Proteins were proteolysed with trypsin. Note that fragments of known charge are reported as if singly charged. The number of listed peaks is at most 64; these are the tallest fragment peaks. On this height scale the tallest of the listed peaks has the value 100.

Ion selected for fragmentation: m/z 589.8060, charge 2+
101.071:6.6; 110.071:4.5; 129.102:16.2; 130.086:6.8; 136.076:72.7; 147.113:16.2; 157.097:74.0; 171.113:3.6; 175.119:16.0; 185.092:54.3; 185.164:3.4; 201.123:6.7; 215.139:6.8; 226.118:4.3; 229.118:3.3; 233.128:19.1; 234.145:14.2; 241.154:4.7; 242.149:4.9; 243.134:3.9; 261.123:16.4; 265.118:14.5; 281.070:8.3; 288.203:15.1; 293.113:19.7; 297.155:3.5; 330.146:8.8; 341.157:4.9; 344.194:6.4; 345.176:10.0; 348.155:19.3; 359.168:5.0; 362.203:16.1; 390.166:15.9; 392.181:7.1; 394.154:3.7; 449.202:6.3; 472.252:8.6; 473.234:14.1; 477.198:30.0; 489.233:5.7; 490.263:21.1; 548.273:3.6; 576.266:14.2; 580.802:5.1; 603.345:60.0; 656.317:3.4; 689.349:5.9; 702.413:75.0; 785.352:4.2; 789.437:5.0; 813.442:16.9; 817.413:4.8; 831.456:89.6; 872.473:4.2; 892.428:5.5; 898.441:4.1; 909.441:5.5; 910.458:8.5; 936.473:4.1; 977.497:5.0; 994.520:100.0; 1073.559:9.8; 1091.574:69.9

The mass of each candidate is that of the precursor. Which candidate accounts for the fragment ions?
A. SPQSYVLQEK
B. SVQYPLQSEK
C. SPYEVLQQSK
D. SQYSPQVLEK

Option C, SPYEVLQQSK. Matches among the b and y ions: 4 for A, 2 for B, 15 for C and 2 for D.

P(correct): 99%
Peak identities: 147.113 = y1, 234.145 = y2, 362.203 = y3, 490.263 = y4, 603.345 = y5, 702.413 = y6, 831.456 = y7, 994.520 = y8, 1091.574 = y9, 185.092 = b2, 348.155 = b3, 477.198 = b4, 576.266 = b5, 689.349 = b6, 817.413 = b7, 129.102 = y1-H2O, 130.086 = y1-NH3, 344.194 = y3-H2O, 345.176 = y3-NH3, 472.252 = y4-H2O, 473.234 = y4-NH3, 813.442 = y7-H2O, 977.497 = y8-NH3, 1073.559 = y9-H2O, 330.146 = b3-H2O, 157.097 = a2, 449.202 = a4, 548.273 = a5, 580.802 = p-H2O 2+, 201.123 = EV-CO internal, 229.118 = EV internal, 233.128 = PY-CO internal, 242.149 = LQ internal, 261.123 = PY internal, 265.118 = YE-CO internal, 293.113 = YE internal, 390.166 = PYE internal, 392.181 = YEV internal, 489.233 = PYEV internal, 101.071 = imm. Q, 136.076 = imm. Y